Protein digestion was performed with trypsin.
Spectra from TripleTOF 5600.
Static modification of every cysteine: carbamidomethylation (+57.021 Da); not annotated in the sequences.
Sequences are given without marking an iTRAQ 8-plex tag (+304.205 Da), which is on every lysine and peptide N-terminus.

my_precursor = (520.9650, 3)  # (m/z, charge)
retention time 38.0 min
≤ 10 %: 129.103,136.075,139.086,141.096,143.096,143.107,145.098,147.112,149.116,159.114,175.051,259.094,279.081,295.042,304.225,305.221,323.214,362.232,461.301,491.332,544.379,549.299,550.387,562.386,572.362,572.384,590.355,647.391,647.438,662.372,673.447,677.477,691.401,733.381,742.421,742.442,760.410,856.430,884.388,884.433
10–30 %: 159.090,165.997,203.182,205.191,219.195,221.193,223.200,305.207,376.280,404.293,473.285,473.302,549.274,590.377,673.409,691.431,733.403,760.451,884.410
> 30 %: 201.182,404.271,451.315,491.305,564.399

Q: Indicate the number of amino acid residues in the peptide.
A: Residues: 8.

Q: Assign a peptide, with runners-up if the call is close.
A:
* EDLAMFVK, fairly high

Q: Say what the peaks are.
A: 451.315 y1, 549.274 b2, 550.387 y2, 662.372 b3, 733.403 b4

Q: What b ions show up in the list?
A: b2, b3 and b4.